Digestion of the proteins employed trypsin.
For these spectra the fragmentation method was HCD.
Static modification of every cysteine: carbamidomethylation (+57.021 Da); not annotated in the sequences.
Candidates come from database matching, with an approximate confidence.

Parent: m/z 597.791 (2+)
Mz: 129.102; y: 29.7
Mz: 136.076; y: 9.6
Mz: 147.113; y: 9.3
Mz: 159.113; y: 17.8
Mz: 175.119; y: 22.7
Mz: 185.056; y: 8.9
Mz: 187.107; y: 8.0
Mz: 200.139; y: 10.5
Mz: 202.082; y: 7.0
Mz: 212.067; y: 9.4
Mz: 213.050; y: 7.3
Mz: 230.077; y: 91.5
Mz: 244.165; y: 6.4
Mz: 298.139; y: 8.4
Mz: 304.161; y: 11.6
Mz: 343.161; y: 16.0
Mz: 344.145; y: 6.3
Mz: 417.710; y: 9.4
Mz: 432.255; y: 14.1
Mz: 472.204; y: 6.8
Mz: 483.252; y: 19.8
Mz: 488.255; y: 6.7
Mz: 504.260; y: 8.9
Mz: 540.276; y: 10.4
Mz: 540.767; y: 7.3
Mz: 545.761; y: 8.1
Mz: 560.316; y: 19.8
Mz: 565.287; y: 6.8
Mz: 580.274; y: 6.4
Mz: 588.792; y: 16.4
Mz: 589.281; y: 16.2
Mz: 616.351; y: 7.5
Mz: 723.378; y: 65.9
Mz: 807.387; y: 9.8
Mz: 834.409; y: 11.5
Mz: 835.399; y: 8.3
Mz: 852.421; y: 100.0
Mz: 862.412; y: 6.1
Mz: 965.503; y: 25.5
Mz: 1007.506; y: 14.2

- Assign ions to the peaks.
  136.076 → imm Y
175.119 → y(1)
202.082 → a(2)
212.067 → b(2)-H2O
213.050 → b(2)-NH3
230.077 → b(2)
304.161 → y(2)
343.161 → b(3)
417.710 → y(6)-H2O++
432.255 → y(3)
472.204 → b(4)
483.252 → y(7)++
540.276 → y(8)++
560.316 → y(4)
589.281 → precursor-NH3++
723.378 → y(5)
834.409 → y(6)-H2O
835.399 → y(6)-NH3
852.421 → y(6)
965.503 → y(7)

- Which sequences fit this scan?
  DNIEYQKER [0.99]

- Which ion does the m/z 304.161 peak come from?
  The annotation at m/z 304.161 is y(2), which stands for the last 2 residues (ER), charge 1+.

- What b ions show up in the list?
  b2, b3 and b4.

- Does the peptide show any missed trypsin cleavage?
  Yes, 1: after K7.

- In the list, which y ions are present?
  y1, y2, y3, y4, y5, y6, y7 and y8.